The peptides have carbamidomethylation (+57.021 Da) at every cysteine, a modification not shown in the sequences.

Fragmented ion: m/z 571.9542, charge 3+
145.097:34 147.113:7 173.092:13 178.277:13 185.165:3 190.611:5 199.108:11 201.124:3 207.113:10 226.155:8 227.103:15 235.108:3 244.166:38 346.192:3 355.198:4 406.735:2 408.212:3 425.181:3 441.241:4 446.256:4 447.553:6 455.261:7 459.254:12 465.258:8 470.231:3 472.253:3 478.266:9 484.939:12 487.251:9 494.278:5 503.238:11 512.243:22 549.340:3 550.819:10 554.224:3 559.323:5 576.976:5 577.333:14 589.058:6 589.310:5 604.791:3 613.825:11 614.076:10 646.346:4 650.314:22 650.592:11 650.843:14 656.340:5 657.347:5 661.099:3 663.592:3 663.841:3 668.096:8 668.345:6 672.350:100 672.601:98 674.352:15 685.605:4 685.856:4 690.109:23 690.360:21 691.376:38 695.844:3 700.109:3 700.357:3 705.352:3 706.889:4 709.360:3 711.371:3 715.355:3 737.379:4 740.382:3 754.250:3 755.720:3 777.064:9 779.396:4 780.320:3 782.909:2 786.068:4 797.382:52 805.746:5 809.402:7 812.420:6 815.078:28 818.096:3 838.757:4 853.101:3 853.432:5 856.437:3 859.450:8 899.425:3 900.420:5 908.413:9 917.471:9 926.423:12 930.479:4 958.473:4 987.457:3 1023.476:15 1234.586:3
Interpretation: KFTTVNPEFYNEPK 0.99
Modified residues: none
Elemental formula: C80H116N18O24
Calculated monoisotopic mass: 1712.8410 Da
Mass error: -0.1 ppm
Share of listed intensity explained: 31%
Taxon: Homo sapiens
Precursor neutral mass: 1712.841 Da
Residues whose order the peaks leave open: K1-T4, N11-E12
Fragment ions:
- 797.382: y6+
- 691.376: b6+
- 244.166: y2+
- 650.314: y5+
- 512.243: y8++
- 674.352: b6-NH3+
- 1023.476: y8+
- 577.333: b5+
- 926.423: y7+
- 503.238: y8-H2O++
- 917.471: b8+
- 487.251: y4+
- 478.266: b4+
- 908.413: y7-H2O+
- 226.155: y2-H2O+
- 147.113: y1+
- 559.323: b5-H2O+
- 355.198: y3-H2O+
- 346.192: b6++
- 549.340: a5+
- 554.224: internal-EFYN
- 425.181: internal-FYN
- 780.320: internal-PEFYNE

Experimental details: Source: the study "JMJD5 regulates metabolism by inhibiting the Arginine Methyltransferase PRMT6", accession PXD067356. The study's record names Homo sapiens and Mus musculus. Conditions of this sample: genotype: JMJD5 wild type. The protease used was trypsin. Instrument: Orbitrap Fusion Lumos (fragmentation by HCD).